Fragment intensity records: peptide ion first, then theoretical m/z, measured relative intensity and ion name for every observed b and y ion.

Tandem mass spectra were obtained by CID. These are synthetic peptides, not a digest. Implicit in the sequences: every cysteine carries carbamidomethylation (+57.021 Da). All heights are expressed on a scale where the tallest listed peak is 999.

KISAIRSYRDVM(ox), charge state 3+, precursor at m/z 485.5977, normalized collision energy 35
(166.053,161) y1
(242.186,9) b2
(257.173,1) b5^2
(265.122,65) y2
(335.224,8) b6^2
(380.149,2) y3
(393.676,1) y6^2
(400.255,6) b4
(460.272,4) b8^2
(471.727,6) y7^2
(513.340,2) b5
(528.269,14) y8^2
(536.250,3) y4
(538.322,8) b9^2
(563.787,40) y9^2
(595.836,153) b10^2
(607.303,902) y10^2
(645.370,778) b11^2
(663.845,999) y11^2
(669.441,81) b6
(699.313,5) y5
(756.473,1) b7
(786.345,10) y6

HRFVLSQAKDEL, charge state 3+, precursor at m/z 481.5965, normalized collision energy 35
(147.587,22) b2^2
(221.121,70) b3^2
(261.145,35) y2
(270.656,437) b4^2
(288.155,58) y5^2
(294.167,86) b2
(327.198,999) b5^2
(352.185,89) y6^2
(370.714,606) b6^2
(376.171,122) y3
(395.701,218) y7^2
(434.743,694) b7^2
(441.236,79) b3
(452.243,54) y8^2
(470.262,716) b8^2
(504.266,253) y4
(534.309,196) b9^2
(540.304,505) b4
(575.304,819) y5
(575.311,819) y10^2
(591.823,476) b10^2
(653.362,656) y11^2
(653.388,656) b5
(656.344,995) b11^2
(703.362,198) y6
(740.420,106) b6
(790.394,484) y7
(868.479,47) b7
(903.478,62) y8
(939.516,42) b8
(1002.547,1) y9
(1067.611,4) b9
(1149.615,6) y10

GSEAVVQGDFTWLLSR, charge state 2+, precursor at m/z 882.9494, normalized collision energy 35
(262.151,51) y2
(274.103,7) b3
(345.140,66) b4
(375.235,132) y3
(444.209,194) b5
(488.319,233) y4
(519.274,2) y8^2
(543.277,230) b6
(611.814,12) y10^2
(661.349,20) y11^2
(671.336,186) b7
(674.398,219) y5
(710.883,53) y12^2
(728.357,84) b8
(746.401,58) y13^2
(775.446,173) y6
(810.923,45) y14^2
(843.384,88) b9
(854.439,10) y15^2
(922.515,166) y7
(990.453,91) b10
(1037.542,184) y8
(1091.500,134) b11
(1094.563,999) y9
(1222.621,765) y10
(1277.580,139) b12
(1321.690,634) y11
(1390.664,136) b13
(1420.758,62) y12
(1491.795,17) y13
(1503.748,197) b14
(1590.780,36) b15
(1620.838,1) y14

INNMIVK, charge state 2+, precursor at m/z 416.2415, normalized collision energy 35
(147.113,220) y1
(228.134,392) b2
(246.181,374) y2
(302.678,20) y5^2
(342.177,46) b3
(359.265,125) y3
(473.218,57) b4
(490.306,120) y4
(586.302,185) b5
(604.349,999) y5
(685.370,175) b6
(718.392,806) y6

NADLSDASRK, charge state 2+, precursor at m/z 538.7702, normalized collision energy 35
(186.087,338) b2
(301.114,368) b3
(303.214,42) y2
(388.717,304) y7^2
(390.246,109) y3
(414.198,170) b4
(446.230,636) y8^2
(461.283,599) y4
(481.749,368) y9^2
(501.230,164) b5
(576.310,295) y5
(616.257,165) b6
(663.342,999) y6
(687.294,37) b7
(774.326,14) b8
(776.426,632) y7
(891.453,500) y8
(930.428,219) b9
(962.490,12) y9

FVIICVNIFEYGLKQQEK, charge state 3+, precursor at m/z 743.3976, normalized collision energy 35
(247.144,628) b2
(276.155,6) y2
(360.228,575) b3
(387.229,70) y6^2
(404.214,10) y3
(415.740,13) y7^2
(473.312,196) b4
(532.273,27) y4
(561.793,38) y9^2
(633.343,155) b5
(635.327,120) y10^2
(660.367,32) y5
(691.869,10) y11^2
(732.411,173) b6
(773.452,20) y6
(798.425,999) y13^2
(830.473,52) y7
(846.454,3) b7
(959.538,60) b8
(977.019,49) b16^2
(993.536,281) y8
(1041.059,73) y17^2
(1106.607,9) b9
(1122.579,13) y9
(1235.649,9) b10
(1269.647,38) y10
(1398.713,2) b11
(1496.774,2) y12
(1568.818,7) b13
(1595.843,4) y13
(1696.913,1) b14

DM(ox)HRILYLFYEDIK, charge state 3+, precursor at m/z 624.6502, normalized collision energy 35
(188.116,5) y3^2
(200.568,27) b3^2
(260.197,201) y2
(263.070,36) b2
(278.618,25) b4^2
(334.169,28) y5^2
(335.160,102) b5^2
(375.224,87) y3
(391.703,182) b6^2
(400.129,39) b3
(407.703,72) y6^2
(464.245,81) y7^2
(473.234,497) b7^2
(504.266,107) y4
(529.776,295) b8^2
(545.776,162) y8^2
(556.230,77) b4
(602.318,479) y9^2
(603.310,999) b9^2
(667.330,253) y5
(669.314,135) b5
(684.842,67) b10^2
(736.911,95) y11^2
(749.363,135) b11^2
(782.398,154) b6
(805.440,199) y12^2
(806.877,489) b12^2
(814.398,563) y6
(863.419,93) b13^2
(927.482,137) y7
(945.461,130) b7
(1058.545,83) b8
(1090.546,88) y8
(1203.630,18) y9
(1205.614,20) b9
(1316.714,7) y10

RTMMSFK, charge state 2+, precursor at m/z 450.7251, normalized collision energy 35
(147.113,167) y1
(258.156,17) b2
(294.181,149) y2
(304.138,23) b5^2
(322.151,5) y5^2
(372.675,9) y6^2
(381.213,101) y3
(389.197,89) b3
(512.254,31) y4
(520.237,200) b4
(607.269,498) b5
(643.294,25) y5
(744.342,63) y6
(754.337,999) b6

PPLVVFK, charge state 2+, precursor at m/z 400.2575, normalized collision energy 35
(147.113,94) y1
(195.113,26) b2
(294.181,96) y2
(303.205,3) y5^2
(308.197,39) b3
(351.731,873) y6^2
(393.250,49) y3
(407.265,92) b4
(492.318,69) y4
(506.334,213) b5
(605.402,196) y5
(653.402,341) b6
(702.455,999) y6

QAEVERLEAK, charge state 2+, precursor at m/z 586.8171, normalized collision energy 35
(200.103,137) b2
(218.150,687) y2
(308.692,8) y5^2
(329.146,146) b3
(347.193,39) y3
(357.182,8) b6^2
(373.214,5) y6^2
(422.748,91) y7^2
(428.214,19) b4
(460.277,69) y4
(478.246,78) b8^2
(487.269,111) y8^2
(513.764,441) b9^2
(522.788,108) y9^2
(557.257,66) b5
(616.378,291) y5
(713.358,42) b6
(745.420,230) y6
(826.442,76) b7
(844.489,237) y7
(955.484,999) b8
(973.531,293) y8
(1026.521,260) b9
(1044.568,93) y9

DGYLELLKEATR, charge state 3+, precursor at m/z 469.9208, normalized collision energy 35
(173.056,85) b2
(174.106,11) y3^2
(175.119,47) y1
(238.627,2) y4^2
(276.167,67) y2
(302.674,178) y5^2
(336.119,80) b3
(347.204,118) y3
(359.216,98) y6^2
(415.758,204) y7^2
(449.203,89) b4
(476.246,245) y4
(480.280,359) y8^2
(531.279,28) b9^2
(536.822,999) y9^2
(566.798,28) b10^2
(604.341,26) y5
(617.322,63) b11^2
(618.353,841) y10^2
(646.864,297) y11^2
(691.330,16) b6
(717.425,11) y6
(804.414,35) b7
(830.509,6) y7
(932.509,1) b8
(959.552,1) y8
(1061.551,2) b9

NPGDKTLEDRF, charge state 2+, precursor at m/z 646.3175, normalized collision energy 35
(212.103,19) b2
(269.124,7) b3
(307.151,3) b6^2
(322.187,176) y2
(340.174,4) y5^2
(363.693,1) b7^2
(384.151,68) b4
(428.214,2) b8^2
(437.214,215) y3
(454.745,56) y7^2
(485.727,13) b9^2
(512.246,85) b5
(512.259,85) y8^2
(540.770,355) y9^2
(563.778,109) b10^2
(566.257,119) y4
(589.296,999) y10^2
(613.294,24) b6
(679.341,175) y5
(726.378,24) b7
(780.389,416) y6
(855.421,86) b8
(908.484,197) y7
(970.448,82) b9
(1023.511,138) y8
(1080.532,88) y9
(1126.549,1) b10
(1177.585,6) y10

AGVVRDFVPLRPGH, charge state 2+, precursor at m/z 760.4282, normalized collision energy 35
(213.098,3) y2
(228.134,15) b3
(310.151,126) y3
(327.203,19) b4
(373.203,5) b7^2
(466.252,58) y4
(471.264,23) b9^2
(483.304,133) b5
(519.280,14) y9^2
(579.336,24) y5
(597.331,64) y10^2
(598.331,649) b6
(605.856,999) b11^2
(646.865,31) y11^2
(654.383,48) b12^2
(676.389,537) y6
(682.893,117) b13^2
(696.399,35) y12^2
(745.399,65) b7
(775.457,117) y7
(844.468,452) b8
(922.526,519) y8
(941.520,16) b9
(1037.553,274) y9
(1054.604,105) b10
(1193.654,237) y10
(1210.705,48) b11
(1292.722,2) y11
(1307.758,6) b12
(1364.780,25) b13

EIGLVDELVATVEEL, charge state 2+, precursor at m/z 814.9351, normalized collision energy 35
(243.134,49) b2
(261.145,27) y2
(300.155,371) b3
(390.187,28) y3
(413.239,163) b4
(489.255,26) y4
(512.308,70) b5
(590.303,57) y5
(627.335,208) b6
(661.340,90) y6
(756.377,167) b7
(760.409,732) y7
(869.461,213) b8
(873.493,104) y8
(968.530,54) b9
(1002.535,29) y9
(1039.567,28) b10
(1117.562,33) y10
(1140.615,41) b11
(1216.631,148) y11
(1239.683,106) b12
(1329.715,999) y12
(1368.726,47) b13
(1386.736,8) y13
(1497.768,10) b14
(1499.820,8) y14